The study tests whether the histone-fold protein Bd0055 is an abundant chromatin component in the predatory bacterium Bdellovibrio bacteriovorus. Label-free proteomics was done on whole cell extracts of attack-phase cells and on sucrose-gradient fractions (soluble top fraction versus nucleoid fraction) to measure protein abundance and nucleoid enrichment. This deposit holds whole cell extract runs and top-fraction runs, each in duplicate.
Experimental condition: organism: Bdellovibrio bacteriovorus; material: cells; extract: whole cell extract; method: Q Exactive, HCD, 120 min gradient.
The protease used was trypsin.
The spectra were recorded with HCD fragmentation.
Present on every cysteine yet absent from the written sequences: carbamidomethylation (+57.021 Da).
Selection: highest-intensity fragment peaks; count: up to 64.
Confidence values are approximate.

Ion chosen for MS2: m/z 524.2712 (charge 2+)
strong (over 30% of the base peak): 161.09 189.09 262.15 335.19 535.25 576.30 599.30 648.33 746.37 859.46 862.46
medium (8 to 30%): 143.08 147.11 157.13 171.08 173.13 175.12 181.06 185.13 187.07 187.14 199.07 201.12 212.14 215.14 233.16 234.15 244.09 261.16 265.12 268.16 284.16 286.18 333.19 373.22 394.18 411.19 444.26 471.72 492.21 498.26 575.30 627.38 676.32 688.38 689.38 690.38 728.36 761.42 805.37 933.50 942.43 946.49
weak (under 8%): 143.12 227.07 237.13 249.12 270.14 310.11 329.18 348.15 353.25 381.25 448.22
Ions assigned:
ion	m/z
y1 +K	147.11
y2 +S	234.15
y3 +T	335.19
y4 +Y	498.26
y5 +T	599.30
y6 +F	746.37
y8 +SI	946.49
b2 +TS	189.09
y6-18	728.36
b2-18	171.08
b3-18	284.16
a2	161.09
Candidates:
- TSIFTYTSK (99%)
Chemical formula: C48H74N10O16
Calculated monoisotopic mass: 1046.5284 Da
Precursor mass error: -0.6 ppm
Bond coverage: 8 of 8
Neutral mass: 1046.528 Da
Order taken from the database: none
Probably co-isolated: LATLLSDASR, 2+, precursor 523.80. Ions: y1 175.12, b2 185.13, y2 262.15, b3 286.18, y3 333.19, y4 448.22, y5 535.25, y6 648.33, y7 761.42, y8 862.46, y9 933.50